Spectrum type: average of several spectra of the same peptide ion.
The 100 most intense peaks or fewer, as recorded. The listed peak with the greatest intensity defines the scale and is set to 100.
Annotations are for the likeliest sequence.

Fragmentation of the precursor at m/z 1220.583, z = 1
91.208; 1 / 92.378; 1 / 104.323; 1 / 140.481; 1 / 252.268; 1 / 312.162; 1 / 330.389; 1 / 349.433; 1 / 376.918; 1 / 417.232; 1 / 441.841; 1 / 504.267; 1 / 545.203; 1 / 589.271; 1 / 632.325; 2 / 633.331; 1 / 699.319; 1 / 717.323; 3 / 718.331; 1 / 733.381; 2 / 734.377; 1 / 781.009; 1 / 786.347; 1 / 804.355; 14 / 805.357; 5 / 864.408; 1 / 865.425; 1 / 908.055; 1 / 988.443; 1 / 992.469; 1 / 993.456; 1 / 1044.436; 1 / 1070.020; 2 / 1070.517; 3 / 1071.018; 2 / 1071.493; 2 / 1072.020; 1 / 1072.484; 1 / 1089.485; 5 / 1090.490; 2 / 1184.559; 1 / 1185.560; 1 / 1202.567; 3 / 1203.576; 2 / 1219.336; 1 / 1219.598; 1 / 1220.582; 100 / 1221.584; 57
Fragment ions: y4+ = 417.232 | y5+ = 504.267 | y6+ = 632.325 | y7+ = 733.381 | y8+ = 864.408 | y9+ = 992.469 | b5+ = 589.271 | b6+ = 717.323 | b7+ = 804.355 | b9+ = 988.443 | b10+ = 1089.485 | b6-H2O+ = 699.319 | b7-H2O+ = 786.347 | parent-H2O+ = 1202.567 | parent+ = 1220.582 | y6+ M+1 = 633.331 | b6+ M+1 = 718.331 | y7+ M+1 = 734.377 | b7+ M+1 = 805.357 | y8+ M+1 = 865.425 | y9+ M+1 = 993.456 | b10+ M+1 = 1090.490 | parent-H2O+ M+1 = 1203.576 | parent+ M+1 = 1221.584
Peptide: DIQMTQSPSTL
Probability: 99%
PTMs: none
Molecular formula: C50H85N13O20S
Theoretical neutral mass: 1219.5755 Da
Matched intensity: 93%

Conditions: MS2 fragmentation method: HCD.